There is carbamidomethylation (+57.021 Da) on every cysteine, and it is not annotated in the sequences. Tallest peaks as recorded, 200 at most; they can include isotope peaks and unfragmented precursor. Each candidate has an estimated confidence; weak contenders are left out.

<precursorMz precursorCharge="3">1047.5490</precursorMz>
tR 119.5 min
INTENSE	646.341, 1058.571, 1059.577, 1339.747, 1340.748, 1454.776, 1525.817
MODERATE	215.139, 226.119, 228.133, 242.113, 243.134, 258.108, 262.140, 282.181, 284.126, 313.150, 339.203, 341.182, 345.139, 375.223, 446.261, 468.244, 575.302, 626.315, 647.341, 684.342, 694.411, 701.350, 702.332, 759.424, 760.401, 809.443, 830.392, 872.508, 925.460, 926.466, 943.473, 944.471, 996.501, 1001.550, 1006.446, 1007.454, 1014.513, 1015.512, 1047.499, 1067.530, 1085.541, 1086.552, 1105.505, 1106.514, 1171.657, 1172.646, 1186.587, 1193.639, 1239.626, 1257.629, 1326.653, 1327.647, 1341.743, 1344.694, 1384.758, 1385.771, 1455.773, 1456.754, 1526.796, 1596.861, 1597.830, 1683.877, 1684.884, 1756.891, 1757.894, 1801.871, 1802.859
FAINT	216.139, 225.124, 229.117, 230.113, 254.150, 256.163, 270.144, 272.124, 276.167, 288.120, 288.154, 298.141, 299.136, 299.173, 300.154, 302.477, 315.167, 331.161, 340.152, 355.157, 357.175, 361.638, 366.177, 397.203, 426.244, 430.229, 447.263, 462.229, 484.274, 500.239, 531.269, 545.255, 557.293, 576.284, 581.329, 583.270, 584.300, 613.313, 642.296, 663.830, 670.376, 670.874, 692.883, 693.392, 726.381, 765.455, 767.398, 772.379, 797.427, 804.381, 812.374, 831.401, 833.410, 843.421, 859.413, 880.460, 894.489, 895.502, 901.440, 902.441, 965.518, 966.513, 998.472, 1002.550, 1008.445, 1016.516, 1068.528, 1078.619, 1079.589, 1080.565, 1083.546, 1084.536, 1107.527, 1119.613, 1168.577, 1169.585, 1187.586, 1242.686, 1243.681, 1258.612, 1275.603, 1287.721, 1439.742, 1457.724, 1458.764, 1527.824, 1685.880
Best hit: EIDSKEQIAATASISAADPAIGELIAEAIDK (prob. 0.80); EVESKEQIAATASISAADPAIGELIAEAIDK (prob. 0.10)
Measured neutral mass: 3139.625 Da
Ions assigned under the best match:
| m/z | ion |
|---|---|
| 1339.75 | y13 |
| 1340.75 | y13+i |
| 1058.57 | y10 |
| 1454.78 | y14 |
| 1525.82 | y15 |
| 646.34 | y6 |
| 1059.58 | y10+i |
| 1455.77 | y14+i |
| 1683.88 | y17 |
| 1085.54 | b10 |
| 1171.66 | y11 |
| 1684.88 | y17+i |
| 446.26 | y4 |
| 262.14 | y2 |
| 215.14 | a2 |
| 943.47 | b8 |
| 759.42 | y7 |
| 345.14 | SAAD internal |
| 1326.65 | b13-H2O |
| 1086.55 | b10+i |
| 1596.86 | y16 |
| 1067.53 | b10-H2O |
| 284.13 | ADP internal |
| 872.51 | y8 |
| 1014.51 | b9 |
| 1341.74 | y13+2i |
| 1801.87 | b18 |
| 830.39 | b7 |
| 313.15 | DSK-H2O internal |
| 1327.65 | b13-H2O+i |
| 1015.51 | b9+i |
| 996.50 | b9-H2O |
| 944.47 | b8+i |
| 243.13 | b2 |
| 925.46 | b8-H2O |
| 1239.63 | b12-H2O |
| 1257.63 | b12 |
| 926.47 | b8-H2O+i |
| 647.34 | y6+i |
| 1001.55 | y9 |
| 575.30 | y5 |
| 1186.59 | b11 |
| 375.22 | y3 |
| 282.18 | PAI internal |
| 339.20 | PAIG internal |
| 468.24 | PAIGE internal |
| 258.11 | EQ internal |
| 702.33 | b6 |
| 300.15 | IGE internal |
| 225.12 | b2-H2O |
| 581.33 | PAIGEL internal |
| 1243.68 | y12+i |
| 812.37 | b7-H2O |
| 1169.59 | b11-H2O+i |
| 230.11 | SAA internal |
| 1016.52 | b9+2i |
| 331.16 | DSK internal |
| 831.40 | b7+i |
| 1168.58 | b11-H2O |
| 663.83 | b13-H2O²⁺ |
| 272.12 | AEA internal |
| 1242.69 | y12 |
| 1187.59 | b11+i |
| 229.12 | ID internal |
| 1439.74 | b14-H2O |
| 1685.88 | y17+2i |
| 901.44 | b18²⁺ |
| 1068.53 | b10-H2O+i |
| 340.15 | b3-H2O |
| 256.16 | IAA internal |
| 1002.55 | y9+i |
| 670.87 | y13²⁺+i |
| 670.38 | y13²⁺ |
| 288.15 | y5²⁺ |
| 557.29 | y5-H2O |
| 447.26 | y4+i |
| 315.17 | AATA internal |

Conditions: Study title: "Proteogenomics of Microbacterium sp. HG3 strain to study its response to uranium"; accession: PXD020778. This one is from Microbacterium sp. Sample conditions: strain: HG3. The proteins were cleaved with trypsin. MS used: Q Exactive HF.